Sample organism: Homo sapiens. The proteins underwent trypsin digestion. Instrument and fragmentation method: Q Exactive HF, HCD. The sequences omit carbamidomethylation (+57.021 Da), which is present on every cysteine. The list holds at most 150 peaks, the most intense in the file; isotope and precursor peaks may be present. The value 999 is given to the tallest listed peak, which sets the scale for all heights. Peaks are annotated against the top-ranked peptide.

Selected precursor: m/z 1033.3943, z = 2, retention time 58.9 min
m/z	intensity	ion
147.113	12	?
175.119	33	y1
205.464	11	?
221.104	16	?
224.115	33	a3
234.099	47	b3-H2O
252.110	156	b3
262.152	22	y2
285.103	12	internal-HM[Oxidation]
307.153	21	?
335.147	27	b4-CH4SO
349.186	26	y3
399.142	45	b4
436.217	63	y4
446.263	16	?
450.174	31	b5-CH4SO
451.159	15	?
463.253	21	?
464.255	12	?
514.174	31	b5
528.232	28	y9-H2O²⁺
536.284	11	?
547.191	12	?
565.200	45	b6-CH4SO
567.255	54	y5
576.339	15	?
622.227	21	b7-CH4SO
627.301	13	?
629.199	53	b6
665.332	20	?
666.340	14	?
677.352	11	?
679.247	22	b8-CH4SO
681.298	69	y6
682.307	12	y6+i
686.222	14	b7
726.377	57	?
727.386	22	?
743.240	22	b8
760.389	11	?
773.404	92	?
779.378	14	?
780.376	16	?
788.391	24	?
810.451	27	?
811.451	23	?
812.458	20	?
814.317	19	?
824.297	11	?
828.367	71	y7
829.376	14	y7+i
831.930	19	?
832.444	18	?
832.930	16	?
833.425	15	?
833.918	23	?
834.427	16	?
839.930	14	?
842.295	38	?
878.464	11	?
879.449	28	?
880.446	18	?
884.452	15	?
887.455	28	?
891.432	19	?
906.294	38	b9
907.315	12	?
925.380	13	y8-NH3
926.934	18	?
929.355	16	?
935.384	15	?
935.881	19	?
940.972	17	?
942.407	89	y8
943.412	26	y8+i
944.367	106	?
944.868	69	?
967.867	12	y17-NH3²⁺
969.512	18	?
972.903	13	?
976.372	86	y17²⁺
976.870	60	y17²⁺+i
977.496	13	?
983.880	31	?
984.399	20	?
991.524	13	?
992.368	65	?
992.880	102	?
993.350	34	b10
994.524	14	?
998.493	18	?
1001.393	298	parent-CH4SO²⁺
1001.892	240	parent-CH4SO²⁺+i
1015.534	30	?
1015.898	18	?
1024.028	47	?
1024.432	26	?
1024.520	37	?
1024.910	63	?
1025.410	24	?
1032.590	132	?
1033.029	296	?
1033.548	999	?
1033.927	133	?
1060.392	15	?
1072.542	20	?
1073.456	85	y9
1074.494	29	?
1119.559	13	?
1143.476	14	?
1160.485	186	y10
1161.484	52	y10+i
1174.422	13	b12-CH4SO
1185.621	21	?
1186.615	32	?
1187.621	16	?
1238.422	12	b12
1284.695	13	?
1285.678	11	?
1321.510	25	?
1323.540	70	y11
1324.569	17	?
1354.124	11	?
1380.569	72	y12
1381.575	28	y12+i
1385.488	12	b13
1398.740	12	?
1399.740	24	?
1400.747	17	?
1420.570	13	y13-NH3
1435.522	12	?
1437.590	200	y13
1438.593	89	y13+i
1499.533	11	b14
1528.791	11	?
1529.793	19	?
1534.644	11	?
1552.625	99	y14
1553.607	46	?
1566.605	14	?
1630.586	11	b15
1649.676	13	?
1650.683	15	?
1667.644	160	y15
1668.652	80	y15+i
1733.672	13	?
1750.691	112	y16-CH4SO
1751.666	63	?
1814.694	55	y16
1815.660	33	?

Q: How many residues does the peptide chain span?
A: The peptide is 19 residues long.

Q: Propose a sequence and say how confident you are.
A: GGHM[Oxidation]DDGGYSMNFNMSSSR (99%)

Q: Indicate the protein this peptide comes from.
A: RNA-binding motif protein, X chromosome (RBMX, P38159), residues 126 to 144; the same sequence is also encoded elsewhere (other genes: 1).